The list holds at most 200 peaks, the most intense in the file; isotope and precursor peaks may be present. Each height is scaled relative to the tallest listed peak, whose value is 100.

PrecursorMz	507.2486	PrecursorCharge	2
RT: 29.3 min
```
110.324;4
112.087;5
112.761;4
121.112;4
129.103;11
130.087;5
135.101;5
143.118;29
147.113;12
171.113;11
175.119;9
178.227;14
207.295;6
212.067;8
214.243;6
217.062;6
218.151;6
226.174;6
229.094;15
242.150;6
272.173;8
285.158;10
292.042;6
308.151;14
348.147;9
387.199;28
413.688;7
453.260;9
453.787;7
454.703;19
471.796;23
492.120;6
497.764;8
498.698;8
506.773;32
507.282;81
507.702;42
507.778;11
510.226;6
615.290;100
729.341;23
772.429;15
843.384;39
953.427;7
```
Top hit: AVNNPMPDR (high)
Modifications: none; Theoretical neutral mass: 1012.4760 Da; Precursor mass error: +6.5 ppm; Precursor neutral mass: 1012.483 Da; Order not fixed by the main ion series: A1-V2, P5-M6, P7-D8
What each peak is:
175.119  y1
387.199  y3
615.290  y5
308.151  y5^2
729.341  y6
843.384  y7
171.113  b2
285.158  b3
413.688  y7-NH3^2
143.118  a2
229.094  NN internal
112.087  imm. R-NH3

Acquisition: Digestion of the proteins employed trypsin. MS/MS on Orbitrap Fusion Lumos, fragmentation by HCD.